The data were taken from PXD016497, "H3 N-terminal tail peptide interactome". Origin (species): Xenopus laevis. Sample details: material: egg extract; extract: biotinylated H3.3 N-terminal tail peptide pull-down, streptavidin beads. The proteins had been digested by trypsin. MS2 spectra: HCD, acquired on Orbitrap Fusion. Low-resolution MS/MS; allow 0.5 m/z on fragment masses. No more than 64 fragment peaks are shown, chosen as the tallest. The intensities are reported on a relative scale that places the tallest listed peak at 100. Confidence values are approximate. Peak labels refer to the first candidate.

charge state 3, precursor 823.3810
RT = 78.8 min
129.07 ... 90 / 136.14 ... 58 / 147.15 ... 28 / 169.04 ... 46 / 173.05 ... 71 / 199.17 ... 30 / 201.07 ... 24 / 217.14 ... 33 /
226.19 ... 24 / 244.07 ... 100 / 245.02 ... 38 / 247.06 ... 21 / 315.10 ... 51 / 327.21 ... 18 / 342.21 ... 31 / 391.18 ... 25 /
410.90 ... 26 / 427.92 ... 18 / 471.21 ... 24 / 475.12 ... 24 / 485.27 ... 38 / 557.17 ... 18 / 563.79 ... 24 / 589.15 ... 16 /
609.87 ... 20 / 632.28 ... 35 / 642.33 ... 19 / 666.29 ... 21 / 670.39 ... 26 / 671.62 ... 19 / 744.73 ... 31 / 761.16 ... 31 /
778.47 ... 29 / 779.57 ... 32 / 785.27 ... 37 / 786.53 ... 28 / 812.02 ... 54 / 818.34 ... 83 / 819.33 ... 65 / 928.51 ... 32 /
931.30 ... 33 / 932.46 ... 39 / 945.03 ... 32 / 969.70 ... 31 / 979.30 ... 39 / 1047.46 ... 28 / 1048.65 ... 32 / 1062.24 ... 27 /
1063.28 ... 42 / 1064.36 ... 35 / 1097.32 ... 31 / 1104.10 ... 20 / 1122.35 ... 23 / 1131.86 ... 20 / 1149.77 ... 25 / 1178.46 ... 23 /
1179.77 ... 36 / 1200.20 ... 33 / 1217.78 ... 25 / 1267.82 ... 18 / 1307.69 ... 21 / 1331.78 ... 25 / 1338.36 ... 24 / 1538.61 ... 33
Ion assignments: 129.07 y1-H2O; 147.15 y1; 173.05 a2; 201.07 b2; 244.07 y2; 315.10 y3; 485.27 y5; 632.28 y6; 642.33 a6; 670.39 b6; 785.27 b7; 818.34 y8; 931.30 y9; 932.46 b8; 1063.28 b9; 1064.36 b9 isotope; 1104.10 b20-H2O 2+; 1178.46 b10
Sequence: TVSRPEDFMDEDDLGEFGIAPK (secure)
Elemental formula: C107H162N26O39S
Monoisotopic mass: 2467.1213 Da
From protein: G-patch domain-containing protein (gpatch1.L, A0A974D322)
Residues: 87-108
Protein's organism: Xenopus laevis
Observed mass: 2467.121 Da
Residues the ladder does not order: T1-V2, S3-E6, E11-D13, G15-E16, G18-I19